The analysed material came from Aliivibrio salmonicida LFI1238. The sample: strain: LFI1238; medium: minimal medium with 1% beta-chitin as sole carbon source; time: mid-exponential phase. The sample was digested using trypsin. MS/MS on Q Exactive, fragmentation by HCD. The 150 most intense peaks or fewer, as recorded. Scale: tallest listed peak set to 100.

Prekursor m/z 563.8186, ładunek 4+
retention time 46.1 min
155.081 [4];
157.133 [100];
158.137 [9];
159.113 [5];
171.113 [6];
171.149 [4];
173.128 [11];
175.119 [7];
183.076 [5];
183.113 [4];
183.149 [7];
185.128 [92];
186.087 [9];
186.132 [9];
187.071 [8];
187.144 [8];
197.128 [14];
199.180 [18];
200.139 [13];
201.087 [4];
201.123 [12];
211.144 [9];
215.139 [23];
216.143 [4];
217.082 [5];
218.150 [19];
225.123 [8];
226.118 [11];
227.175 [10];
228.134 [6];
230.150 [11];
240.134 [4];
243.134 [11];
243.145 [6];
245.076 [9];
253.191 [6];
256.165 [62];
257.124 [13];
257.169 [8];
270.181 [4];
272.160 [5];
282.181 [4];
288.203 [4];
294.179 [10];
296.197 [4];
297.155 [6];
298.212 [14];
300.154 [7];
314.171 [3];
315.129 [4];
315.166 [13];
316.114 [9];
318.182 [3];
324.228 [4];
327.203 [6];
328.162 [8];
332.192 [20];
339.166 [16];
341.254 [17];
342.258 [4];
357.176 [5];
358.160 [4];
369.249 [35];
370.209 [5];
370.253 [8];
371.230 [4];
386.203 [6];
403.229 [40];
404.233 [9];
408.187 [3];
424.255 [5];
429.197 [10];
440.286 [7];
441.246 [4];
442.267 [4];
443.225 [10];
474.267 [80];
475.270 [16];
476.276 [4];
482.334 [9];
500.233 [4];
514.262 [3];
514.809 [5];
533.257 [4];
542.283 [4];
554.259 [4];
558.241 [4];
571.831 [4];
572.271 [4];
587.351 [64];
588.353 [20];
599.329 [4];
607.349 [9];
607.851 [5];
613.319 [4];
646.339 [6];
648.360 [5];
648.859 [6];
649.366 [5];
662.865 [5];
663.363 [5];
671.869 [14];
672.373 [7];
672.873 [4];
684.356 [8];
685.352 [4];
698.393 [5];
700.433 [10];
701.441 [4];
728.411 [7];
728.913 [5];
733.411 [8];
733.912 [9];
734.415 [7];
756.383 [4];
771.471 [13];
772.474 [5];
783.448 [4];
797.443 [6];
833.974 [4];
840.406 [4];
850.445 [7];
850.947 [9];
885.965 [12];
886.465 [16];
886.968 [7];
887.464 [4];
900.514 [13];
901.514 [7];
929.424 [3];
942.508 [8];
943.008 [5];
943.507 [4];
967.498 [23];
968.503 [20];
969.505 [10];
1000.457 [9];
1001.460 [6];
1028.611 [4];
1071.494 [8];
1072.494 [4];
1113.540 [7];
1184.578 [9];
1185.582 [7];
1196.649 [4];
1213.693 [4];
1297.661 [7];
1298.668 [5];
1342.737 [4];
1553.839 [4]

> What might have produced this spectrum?
ALAIIADELEANKEAILAANAK
Match probability: 99%
Other candidates: none close

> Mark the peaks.
157.133 = a2, 158.137 = a2 isotope, 183.076 = internal-EA-H2O, 185.128 = b2, 186.087 = internal-AN, 186.132 = b2 isotope, 187.071 = internal-AD, 199.180 = internal-II-CO, 200.139 = y2-H2O, 201.087 = internal-EA, 201.123 = y2-NH3, 215.139 = internal-EL-CO, 216.143 = internal-EL-CO isotope, 217.082 = internal-DE-CO, 218.150 = y2, 225.123 = internal-EL-H2O, 227.175 = internal-II, 243.134 = internal-EL, 243.145 = internal-NK, 245.076 = internal-DE, 256.165 = b3, 257.124 = internal-AAN, 257.169 = b3 isotope, 294.179 = y6++, 298.212 = internal-LAI, 300.154 = internal-IAD, 314.171 = internal-LEA, 315.129 = internal-EAN, 315.166 = y3-NH3, 316.114 = internal-ADE, 328.162 = internal-AANA, 332.192 = y3, 341.254 = a4, 342.258 = a4 isotope, 358.160 = internal-DEL, 369.249 = b4, 370.209 = internal-LAAN, 370.253 = b4 isotope, 386.203 = y4-NH3, 403.229 = y4, 404.233 = y4 isotope, 429.197 = internal-IADE, 442.267 = internal-KEAI, 443.225 = internal-EANK, 474.267 = y5, 475.270 = y5 isotope, 476.276 = y5 2nd isotope, 482.334 = b5, 514.809 = y10++, 571.831 = y11++, 587.351 = y6, 588.353 = y6 isotope, 607.349 = y12++, 607.851 = y12++ isotope, 662.865 = y13-H2O++, 663.363 = y13-H2O++ isotope, 671.869 = y13++, 672.373 = y13++ isotope, 672.873 = y13++ 2nd isotope, 700.433 = y7, 701.441 = y7 isotope, 728.411 = y14++, 728.913 = y14++ isotope, 771.471 = y8, 772.474 = y8 isotope, 797.443 = b8, 850.445 = y16++, 850.947 = y16++ isotope, 885.965 = y17++, 886.465 = y17++ isotope, 886.968 = y17++ 2nd isotope, 887.464 = y17++ 3rd isotope, 900.514 = y9, 901.514 = y9 isotope, 942.508 = y18++, 943.008 = y18++ isotope, 943.507 = y18++ 2nd isotope, 1028.611 = y10, 1213.693 = y12, 1342.737 = y13

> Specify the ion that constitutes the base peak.
m/z: 157.133 | Ion: a2 | Description: the first 2 residues (AL), charge 1+, minus CO

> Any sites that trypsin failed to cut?
1 in total, after K13.

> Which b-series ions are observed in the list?
b2, b3, b4, b5 and b8.

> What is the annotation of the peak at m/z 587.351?
The peak at m/z 587.351 is y6: the last 6 residues (LAANAK), charge 1+.